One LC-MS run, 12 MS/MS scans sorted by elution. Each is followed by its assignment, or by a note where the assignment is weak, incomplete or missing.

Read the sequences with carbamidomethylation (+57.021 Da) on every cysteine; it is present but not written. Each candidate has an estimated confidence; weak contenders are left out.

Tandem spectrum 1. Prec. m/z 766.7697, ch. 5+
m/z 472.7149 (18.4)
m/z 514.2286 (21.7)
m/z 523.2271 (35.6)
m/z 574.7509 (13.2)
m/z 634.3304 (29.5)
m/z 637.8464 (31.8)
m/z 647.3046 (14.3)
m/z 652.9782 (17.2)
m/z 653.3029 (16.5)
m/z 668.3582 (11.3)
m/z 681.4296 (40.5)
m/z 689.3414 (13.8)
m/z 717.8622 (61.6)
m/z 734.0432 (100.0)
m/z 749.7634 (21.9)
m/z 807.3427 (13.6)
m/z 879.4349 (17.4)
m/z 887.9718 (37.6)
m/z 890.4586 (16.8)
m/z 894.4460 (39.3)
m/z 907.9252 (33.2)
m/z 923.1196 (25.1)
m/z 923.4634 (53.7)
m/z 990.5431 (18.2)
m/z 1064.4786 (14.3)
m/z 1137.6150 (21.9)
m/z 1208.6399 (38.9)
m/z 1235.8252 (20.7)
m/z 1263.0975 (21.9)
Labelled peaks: b10-H3PO4^2 = 523.23, y6 = 681.43, y17^2 = 887.97, y9 = 990.54, y10 = 1137.62, y11 = 1208.64
Possible peptides:
* S[+79.9663]PQNSHSHSTPSSSVRPNSPSPTALAFGDHPIVQPK at M+1 0.15
* SPQNSHSHST[+79.9663]PSSSVRPNSPSPTALAFGDHPIVQPK at M+1 0.10
* SPQNSHSHSTPSSSVRPNS[+79.9663]PSPTALAFGDHPIVQPK at M+1 0.10
* SPQNSHSHS[+79.9663]TPSSSVRPNSPSPTALAFGDHPIVQPK at M+1 0.05

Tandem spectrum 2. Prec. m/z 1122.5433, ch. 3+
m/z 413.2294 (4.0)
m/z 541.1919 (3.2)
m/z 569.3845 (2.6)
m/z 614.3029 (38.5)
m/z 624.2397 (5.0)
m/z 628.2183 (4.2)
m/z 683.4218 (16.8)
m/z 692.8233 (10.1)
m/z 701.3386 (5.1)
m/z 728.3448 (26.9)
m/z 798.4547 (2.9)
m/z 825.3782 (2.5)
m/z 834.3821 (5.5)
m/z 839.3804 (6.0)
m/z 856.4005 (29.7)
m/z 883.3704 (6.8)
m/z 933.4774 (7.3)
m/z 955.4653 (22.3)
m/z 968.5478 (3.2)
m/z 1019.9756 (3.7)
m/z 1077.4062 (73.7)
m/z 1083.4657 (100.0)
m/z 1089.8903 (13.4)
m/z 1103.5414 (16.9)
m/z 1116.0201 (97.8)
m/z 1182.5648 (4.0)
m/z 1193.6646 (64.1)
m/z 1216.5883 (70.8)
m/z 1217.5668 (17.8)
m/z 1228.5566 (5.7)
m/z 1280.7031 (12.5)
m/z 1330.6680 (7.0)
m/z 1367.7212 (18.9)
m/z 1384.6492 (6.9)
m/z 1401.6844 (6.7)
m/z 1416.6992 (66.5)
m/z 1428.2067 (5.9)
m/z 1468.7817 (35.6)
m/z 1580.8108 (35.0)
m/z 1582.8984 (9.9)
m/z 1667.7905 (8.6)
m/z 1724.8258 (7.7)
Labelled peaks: b3 = 413.23, y5 = 569.38, b11-H2O^2 = 614.30, y6 = 683.42, b13-H3PO4^2 = 701.34, y7 = 798.45, b16-NH3^2 = 883.37, y9 = 968.55, y11 = 1193.66, y12 = 1280.70, y13 = 1367.72, b13-H3PO4 = 1401.68, y14 = 1468.78
Possible peptides:
* QRQPPGTQQSHSS[+79.9663]PGEITSSPQGLDNPALLR at M+2 0.40
* QRQPPGTQQS[+79.9663]HSSPGEITSSPQGLDNPALLR at M+2 0.25
* QRQPPGT[+79.9663]QQSHSSPGEITSSPQGLDNPALLR at M+2 0.15
* QRQPPGTQQSHS[+79.9663]SPGEITSSPQGLDNPALLR at M+2 0.05
Protein's organism: Homo sapiens

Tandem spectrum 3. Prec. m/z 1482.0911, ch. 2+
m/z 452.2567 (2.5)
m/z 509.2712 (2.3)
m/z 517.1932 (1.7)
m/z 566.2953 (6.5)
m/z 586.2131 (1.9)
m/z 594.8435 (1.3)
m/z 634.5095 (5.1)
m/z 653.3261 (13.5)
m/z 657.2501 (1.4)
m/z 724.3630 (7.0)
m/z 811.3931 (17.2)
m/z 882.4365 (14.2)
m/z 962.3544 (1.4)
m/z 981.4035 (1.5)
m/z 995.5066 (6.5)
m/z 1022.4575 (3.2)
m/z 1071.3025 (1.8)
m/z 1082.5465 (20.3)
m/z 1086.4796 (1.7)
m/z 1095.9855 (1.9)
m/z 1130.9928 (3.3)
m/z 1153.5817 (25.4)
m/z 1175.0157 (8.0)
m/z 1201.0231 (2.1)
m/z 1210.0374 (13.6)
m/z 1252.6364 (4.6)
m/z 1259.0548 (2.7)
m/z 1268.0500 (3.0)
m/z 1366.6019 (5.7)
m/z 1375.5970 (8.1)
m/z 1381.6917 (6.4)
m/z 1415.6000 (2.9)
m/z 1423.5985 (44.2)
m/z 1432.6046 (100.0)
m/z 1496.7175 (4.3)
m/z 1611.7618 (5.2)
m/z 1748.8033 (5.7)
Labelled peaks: y4 = 452.26, y5 = 509.27, b5 = 517.19, y6 = 566.30, b6-H2O = 586.21, y7 = 653.33, b7-H2O = 657.25, y8 = 724.36, y9 = 811.39, y10 = 882.44, y11 = 995.51, y12 = 1082.55, y23-H3PO4^2 = 1130.99, y13 = 1153.58, y25-H3PO4^2 = 1210.04, y14 = 1252.64, y15 = 1381.69, p-H3PO4^2 = 1432.60, y16 = 1496.72, y17 = 1611.76, y18 = 1748.80
Possible peptides:
* DSQDASAEQS[+79.9663]DHDDEVASLASASGGFGTK at M+1 0.45
* DSQDAS[+79.9663]AEQSDHDDEVASLASASGGFGTK at M+1 0.40
* DSQDAS[+79.9663]AEQ[+0.9840]SDHDDEVASLASASGGFGTK 0.10
Protein's organism: Homo sapiens

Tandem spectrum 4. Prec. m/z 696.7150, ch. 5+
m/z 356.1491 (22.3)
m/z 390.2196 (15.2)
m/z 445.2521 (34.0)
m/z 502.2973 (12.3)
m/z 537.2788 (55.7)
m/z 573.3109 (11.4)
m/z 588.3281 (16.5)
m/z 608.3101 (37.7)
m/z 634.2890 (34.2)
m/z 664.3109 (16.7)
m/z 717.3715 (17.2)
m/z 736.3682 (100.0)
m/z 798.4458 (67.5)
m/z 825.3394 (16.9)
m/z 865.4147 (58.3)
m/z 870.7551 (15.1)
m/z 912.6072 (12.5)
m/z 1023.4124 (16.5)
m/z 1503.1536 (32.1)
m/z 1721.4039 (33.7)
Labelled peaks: b5 = 502.30, y4 = 537.28, y5 = 608.31, y7 = 736.37, b8 = 798.45, y8 = 865.41
Possible peptides:
* LPPPPPQAPPEEENESEPEEPS[+79.9663]GVEGAAFQSR at M+1 0.40
* LPPPPPQAPPEEENES[+79.9663]EPEEPSGVEGAAFQSR at M+1 0.20

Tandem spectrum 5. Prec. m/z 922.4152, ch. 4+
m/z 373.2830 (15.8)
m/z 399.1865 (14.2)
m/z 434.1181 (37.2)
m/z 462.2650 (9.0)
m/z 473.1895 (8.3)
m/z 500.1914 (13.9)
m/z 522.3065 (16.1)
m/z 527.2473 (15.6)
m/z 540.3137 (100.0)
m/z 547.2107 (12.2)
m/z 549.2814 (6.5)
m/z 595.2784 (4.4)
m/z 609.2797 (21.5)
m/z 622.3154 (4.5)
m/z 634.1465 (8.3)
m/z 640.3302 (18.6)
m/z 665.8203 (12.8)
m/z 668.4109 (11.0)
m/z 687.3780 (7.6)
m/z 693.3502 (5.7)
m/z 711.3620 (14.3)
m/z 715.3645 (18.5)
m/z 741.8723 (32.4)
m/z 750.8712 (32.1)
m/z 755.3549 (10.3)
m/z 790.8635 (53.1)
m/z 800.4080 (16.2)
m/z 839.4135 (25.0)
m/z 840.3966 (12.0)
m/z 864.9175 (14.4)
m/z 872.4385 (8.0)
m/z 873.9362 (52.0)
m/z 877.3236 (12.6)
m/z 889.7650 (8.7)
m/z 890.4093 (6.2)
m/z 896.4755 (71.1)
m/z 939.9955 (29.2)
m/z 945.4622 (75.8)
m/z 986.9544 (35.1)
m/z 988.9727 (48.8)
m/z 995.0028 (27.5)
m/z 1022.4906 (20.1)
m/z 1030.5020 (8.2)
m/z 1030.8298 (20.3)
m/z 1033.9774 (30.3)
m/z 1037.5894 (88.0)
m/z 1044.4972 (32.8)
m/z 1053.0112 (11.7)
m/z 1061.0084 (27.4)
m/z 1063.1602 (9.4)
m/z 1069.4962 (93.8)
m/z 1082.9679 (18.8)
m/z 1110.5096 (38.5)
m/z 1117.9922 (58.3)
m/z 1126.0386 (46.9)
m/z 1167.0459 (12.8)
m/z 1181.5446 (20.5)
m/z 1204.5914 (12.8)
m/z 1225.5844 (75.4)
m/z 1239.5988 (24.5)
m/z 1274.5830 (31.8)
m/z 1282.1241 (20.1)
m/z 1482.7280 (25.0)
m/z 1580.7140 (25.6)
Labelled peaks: none made
Possible peptides: unknown

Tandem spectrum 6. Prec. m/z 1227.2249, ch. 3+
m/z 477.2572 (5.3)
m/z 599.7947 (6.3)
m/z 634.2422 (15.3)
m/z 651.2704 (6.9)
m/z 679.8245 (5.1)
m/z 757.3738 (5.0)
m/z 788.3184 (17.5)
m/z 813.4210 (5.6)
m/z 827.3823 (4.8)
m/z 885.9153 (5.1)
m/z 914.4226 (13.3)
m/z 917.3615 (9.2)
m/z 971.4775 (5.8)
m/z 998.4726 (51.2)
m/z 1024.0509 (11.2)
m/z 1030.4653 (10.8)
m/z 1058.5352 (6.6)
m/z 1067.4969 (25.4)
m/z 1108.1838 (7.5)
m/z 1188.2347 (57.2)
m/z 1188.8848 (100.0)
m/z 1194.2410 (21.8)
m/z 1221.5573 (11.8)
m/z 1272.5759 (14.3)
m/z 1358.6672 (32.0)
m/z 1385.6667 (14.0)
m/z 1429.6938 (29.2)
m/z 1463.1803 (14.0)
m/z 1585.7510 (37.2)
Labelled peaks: b14-H2O^2 = 599.79, y5-NH3 = 634.24, y5 = 651.27, b16^2 = 679.82, y6 = 788.32, b9 = 813.42, y16^2 = 885.92, y17^2 = 914.42, y7 = 917.36, b11 = 971.48, y19^2 = 998.47, y8 = 1030.47, b12 = 1058.54, p-H3PO4^3 = 1194.24, y10 = 1272.58, b16 = 1358.67, y11 = 1385.67, b17 = 1429.69, y13 = 1585.75
Possible peptides:
* RSTAPSAAASASASAAASS[+79.9663]PAGGGAEALELLEHCGVCR at M+1 0.80
* RSTAPSAAASASASAAAS[+79.9663]SPAGGGAEALELLEHCGVCR at M+1 0.05
Protein's organism: Homo sapiens

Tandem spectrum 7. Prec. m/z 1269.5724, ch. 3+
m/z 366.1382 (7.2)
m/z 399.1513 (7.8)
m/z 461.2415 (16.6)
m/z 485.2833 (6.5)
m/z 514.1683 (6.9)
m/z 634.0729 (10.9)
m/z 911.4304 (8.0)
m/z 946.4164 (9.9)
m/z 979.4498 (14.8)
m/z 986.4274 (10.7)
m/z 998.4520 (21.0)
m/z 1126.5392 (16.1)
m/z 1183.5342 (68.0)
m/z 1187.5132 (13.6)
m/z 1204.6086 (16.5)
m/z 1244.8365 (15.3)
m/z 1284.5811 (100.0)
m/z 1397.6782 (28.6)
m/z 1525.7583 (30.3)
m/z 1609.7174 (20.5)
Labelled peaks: y5 = 461.24, y9 = 911.43, y10 = 998.45, y12 = 1183.53, y13 = 1284.58, y14 = 1397.68
Possible peptides:
* STST[+79.9663]PNVHM[+15.9949]VSTTAPMDSNLIQLTGQSFSTDAAGSR at M+1 0.15
* STSTPNVHM[+15.9949]VS[+79.9663]TTAPMDSNLIQLTGQSFSTDAAGSR at M+1 0.05
* S[+79.9663]TSTPNVHM[+15.9949]VSTTAPMDSNLIQLTGQSFSTDAAGSR at M+1 0.05
* STS[+79.9663]TPNVHM[+15.9949]VSTTAPMDSNLIQLTGQSFSTDAAGSR at M+1 0.05

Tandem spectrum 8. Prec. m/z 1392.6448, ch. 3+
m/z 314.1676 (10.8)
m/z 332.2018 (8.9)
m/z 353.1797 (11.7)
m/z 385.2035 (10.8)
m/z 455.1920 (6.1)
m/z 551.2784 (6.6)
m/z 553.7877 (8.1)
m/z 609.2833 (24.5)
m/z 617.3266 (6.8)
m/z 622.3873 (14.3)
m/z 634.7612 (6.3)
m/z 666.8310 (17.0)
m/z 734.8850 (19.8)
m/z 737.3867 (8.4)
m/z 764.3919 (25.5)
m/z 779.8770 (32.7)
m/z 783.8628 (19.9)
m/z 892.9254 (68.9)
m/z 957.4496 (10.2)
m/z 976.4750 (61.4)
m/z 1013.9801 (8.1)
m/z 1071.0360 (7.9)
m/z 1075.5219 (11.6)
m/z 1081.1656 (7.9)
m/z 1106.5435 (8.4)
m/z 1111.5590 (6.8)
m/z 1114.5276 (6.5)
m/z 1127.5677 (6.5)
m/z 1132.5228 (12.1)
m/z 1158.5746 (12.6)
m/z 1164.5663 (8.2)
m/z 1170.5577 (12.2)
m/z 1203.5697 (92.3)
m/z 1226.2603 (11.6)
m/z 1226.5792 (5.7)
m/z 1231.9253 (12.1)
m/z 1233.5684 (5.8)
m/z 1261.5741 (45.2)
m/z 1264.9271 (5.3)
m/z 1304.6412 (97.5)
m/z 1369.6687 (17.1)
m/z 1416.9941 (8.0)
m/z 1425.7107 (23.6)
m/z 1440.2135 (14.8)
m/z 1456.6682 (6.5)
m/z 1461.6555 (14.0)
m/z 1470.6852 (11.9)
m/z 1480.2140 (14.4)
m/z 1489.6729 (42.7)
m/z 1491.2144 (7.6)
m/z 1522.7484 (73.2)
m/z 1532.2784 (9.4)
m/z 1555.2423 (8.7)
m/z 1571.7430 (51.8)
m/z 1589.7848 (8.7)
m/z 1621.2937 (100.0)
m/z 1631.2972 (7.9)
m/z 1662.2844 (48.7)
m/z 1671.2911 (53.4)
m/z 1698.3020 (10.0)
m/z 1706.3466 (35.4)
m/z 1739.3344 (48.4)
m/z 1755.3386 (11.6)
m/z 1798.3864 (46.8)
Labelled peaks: b3 = 314.17, b4 = 385.20, b6-H2O = 551.28, y5 = 617.33, y13-H3PO4^2 = 734.89, b8 = 737.39, y6 = 764.39, y13^2 = 783.86, y8 = 976.48, y10-H3PO4 = 1158.57, y29-H3PO4^2 = 1571.74, y34-H3PO4^2 = 1798.39
Possible peptides:
* LAEAPSPAPTPSPTPVEDLGPQTSTS[+79.9663]PGRLS[+79.9663]PDFAEELR at M+1 0.35
* LAEAPSPAPTPSPT[+79.9663]PVEDLGPQTSTSPGRLS[+79.9663]PDFAEELR at M+1 0.20
* LAEAPSPAPTPS[+79.9663]PTPVEDLGPQTSTSPGRLS[+79.9663]PDFAEELR at M+1 0.15
* LAEAPSPAPTPSPTPVEDLGPQTS[+79.9663]TSPGRLS[+79.9663]PDFAEELR at M+1 0.10

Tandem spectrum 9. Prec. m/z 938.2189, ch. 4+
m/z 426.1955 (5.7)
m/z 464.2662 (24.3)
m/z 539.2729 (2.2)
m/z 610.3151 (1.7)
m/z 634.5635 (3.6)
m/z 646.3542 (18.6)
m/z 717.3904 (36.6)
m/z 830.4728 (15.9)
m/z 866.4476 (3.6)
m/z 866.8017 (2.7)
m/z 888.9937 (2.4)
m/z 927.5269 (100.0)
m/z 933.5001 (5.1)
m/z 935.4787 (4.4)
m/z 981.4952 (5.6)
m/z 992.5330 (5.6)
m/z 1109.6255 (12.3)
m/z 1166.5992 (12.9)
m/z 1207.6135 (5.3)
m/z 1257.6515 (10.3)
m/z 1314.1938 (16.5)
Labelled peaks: y8^2 = 464.27, y5 = 646.35, y6 = 717.39, y7 = 830.47, y8 = 927.53, y10-H3PO4 = 1109.63, y10 = 1207.61, y23-H2O^2 = 1257.65, y24-H2O^2 = 1314.19
Possible peptides:
* SSSSLLAS[+79.9663]PGHISVKEPTPSIASDIS[+79.9663]LPIATQELR at M+1 0.10
* SSSSLLASPGHISVKEPT[+79.9663]PSIASDIS[+79.9663]LPIATQELR at M+1 0.10
* SSSSLLASPGHIS[+79.9663]VKEPTPSIASDIS[+79.9663]LPIATQELR at M+1 0.05
* SSSSLLASPGHISVKEPTPS[+79.9663]IASDIS[+79.9663]LPIATQELR at M+1 0.05

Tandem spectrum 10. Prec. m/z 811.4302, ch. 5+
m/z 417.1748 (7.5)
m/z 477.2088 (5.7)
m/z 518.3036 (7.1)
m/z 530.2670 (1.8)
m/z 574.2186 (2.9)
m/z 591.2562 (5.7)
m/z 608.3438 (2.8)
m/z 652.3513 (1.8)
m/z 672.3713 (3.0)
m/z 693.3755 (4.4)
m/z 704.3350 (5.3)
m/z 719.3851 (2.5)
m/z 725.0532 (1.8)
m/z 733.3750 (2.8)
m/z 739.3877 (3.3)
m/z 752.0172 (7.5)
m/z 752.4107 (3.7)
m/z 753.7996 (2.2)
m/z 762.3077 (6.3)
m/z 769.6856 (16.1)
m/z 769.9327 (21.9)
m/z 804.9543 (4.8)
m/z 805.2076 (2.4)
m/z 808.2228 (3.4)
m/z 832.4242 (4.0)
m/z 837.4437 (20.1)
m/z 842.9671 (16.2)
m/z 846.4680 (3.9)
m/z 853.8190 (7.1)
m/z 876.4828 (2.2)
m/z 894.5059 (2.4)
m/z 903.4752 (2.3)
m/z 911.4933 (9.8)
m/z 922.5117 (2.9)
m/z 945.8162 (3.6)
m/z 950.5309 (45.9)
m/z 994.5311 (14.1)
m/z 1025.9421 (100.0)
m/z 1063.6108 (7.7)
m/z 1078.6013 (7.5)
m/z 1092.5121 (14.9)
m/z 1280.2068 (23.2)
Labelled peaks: int PGLLH = 518.30, y12^2 = 693.38, y6-NH3 = 733.38, y7 = 837.44, y15^2 = 842.97, y16^2 = 911.49, y8 = 950.53, y9 = 1063.61
Possible peptides:
* QASPQNLGTPGLLHPQTS[+79.9663]PLLHSLVGQHILSVQQFTK at M+1 0.25
* QAS[+79.9663]PQNLGTPGLLHPQTSPLLHSLVGQHILSVQQFTK at M+1 0.15
* QASPQNLGT[+79.9663]PGLLHPQTSPLLHSLVGQHILSVQQFTK at M+1 0.10

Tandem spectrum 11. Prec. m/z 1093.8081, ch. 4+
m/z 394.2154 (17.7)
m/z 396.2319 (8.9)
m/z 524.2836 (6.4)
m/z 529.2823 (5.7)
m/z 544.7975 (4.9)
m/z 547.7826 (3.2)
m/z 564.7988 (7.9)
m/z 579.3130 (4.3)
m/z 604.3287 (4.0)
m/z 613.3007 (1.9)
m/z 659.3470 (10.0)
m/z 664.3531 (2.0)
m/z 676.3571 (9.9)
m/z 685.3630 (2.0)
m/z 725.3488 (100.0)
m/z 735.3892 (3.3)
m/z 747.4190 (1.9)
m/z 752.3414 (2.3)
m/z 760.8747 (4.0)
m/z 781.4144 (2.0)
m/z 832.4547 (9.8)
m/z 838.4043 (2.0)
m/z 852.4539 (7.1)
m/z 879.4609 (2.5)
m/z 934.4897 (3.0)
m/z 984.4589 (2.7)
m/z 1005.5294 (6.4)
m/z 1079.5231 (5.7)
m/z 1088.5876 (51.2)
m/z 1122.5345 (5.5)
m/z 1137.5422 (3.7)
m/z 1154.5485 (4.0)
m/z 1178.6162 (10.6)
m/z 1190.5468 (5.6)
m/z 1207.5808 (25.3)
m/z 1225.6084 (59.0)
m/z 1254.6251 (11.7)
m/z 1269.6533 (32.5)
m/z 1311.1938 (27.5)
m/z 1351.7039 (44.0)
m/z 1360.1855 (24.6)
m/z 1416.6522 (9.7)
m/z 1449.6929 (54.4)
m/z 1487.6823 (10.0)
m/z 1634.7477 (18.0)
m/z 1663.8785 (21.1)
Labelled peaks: none made
Possible peptides: no reliable match

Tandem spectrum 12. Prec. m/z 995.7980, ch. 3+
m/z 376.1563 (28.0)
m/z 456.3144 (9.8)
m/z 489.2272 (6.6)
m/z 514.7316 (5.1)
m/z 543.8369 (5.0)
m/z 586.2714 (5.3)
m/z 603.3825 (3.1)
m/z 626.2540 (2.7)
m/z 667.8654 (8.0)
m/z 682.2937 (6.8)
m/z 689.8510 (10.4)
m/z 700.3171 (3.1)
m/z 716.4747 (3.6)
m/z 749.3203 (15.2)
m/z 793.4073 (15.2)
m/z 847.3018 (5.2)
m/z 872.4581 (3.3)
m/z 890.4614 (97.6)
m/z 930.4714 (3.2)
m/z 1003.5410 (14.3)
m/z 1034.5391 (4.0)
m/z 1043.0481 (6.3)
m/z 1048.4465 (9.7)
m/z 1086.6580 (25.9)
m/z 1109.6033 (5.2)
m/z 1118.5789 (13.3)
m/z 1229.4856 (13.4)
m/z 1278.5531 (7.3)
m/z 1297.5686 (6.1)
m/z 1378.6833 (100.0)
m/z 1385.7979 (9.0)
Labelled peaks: y12^2 = 689.85, b7-H3PO4 = 749.32, y7 = 793.41, b7 = 847.30, y8-H2O = 872.46, y8 = 890.46, y9 = 1003.54, y10 = 1118.58, y12 = 1378.68
Possible peptides:
* FFAGS[+79.9663]QEPM[+15.9949]ATFPVPYDLPPELYGSK at M+1 0.60

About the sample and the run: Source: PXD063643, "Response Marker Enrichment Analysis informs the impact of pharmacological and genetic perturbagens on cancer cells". The sample derives from Homo sapiens. Conditions of this sample: strain: HL-60; material: acute myeloid leukaemia cell line cells; health: acute myeloid leukaemia; treatment: cytarabine; dose: 2 µM; time: 2 h; extract: phosphopeptide enrichment (TiO2). The sample was digested using trypsin. Spectra from Q Exactive.